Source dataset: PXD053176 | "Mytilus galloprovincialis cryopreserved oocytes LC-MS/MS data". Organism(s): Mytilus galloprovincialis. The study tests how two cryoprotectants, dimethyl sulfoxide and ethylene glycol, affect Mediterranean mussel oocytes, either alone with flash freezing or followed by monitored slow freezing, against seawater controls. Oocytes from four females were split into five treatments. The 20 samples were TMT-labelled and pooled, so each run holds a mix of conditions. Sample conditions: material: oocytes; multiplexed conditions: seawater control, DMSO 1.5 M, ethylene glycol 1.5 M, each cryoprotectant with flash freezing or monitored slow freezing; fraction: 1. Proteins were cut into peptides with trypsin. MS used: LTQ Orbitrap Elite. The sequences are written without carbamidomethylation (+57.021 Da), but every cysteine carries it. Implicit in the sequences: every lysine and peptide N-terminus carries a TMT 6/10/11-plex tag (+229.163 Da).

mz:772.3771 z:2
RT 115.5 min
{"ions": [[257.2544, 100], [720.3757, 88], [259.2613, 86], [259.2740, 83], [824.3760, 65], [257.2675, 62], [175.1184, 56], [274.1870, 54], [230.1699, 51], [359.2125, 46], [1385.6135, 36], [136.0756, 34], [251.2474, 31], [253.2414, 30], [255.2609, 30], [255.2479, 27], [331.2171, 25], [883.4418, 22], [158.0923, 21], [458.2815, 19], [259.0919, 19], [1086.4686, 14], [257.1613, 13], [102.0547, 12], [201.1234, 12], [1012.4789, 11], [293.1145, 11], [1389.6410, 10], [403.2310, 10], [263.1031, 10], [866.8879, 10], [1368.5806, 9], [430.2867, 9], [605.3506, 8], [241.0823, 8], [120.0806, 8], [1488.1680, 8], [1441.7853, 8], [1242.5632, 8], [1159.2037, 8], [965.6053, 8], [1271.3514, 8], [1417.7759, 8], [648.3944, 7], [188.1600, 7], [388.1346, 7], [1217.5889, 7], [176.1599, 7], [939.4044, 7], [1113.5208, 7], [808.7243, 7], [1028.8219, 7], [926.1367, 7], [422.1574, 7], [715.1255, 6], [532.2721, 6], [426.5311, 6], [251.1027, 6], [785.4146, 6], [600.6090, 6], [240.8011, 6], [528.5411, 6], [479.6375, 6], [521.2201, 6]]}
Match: EVFDYEEEVR - 0.99
Precursor error: -0.5 ppm
Share of listed intensity explained: 45%
Backbone bonds with an ion: 9 of 9
Source protein: Calsyntenin C-terminal domain-containing protein (MGAL_10B021106, A0A8B6FXJ6)
Protein positions: 170-179
Species: Mytilus galloprovincialis
Precursor neutral mass: 1542.740 Da
Order taken from the database: none
Fragment assignments: 102.0547 [immonium E] | 120.0806 [immonium F] | 136.0756 [immonium Y] | 158.0923 [y1-NH3] | 175.1184 [y1] | 230.1699 [tag ion] | 257.1613 [y2-NH3] | 274.1870 [y2] | 331.2171 [a1] | 359.2125 [b1] | 388.1346 [internal-EEE] | 403.2310 [y3] | 422.1574 [internal-YEE] | 430.2867 [a2] | 458.2815 [b2] | 532.2721 [y4] | 605.3506 [b3] | 720.3757 [b4] | 824.3760 [y6] | 883.4418 [b5] | 939.4044 [y7] | 1012.4789 [b6] | 1086.4686 [y8]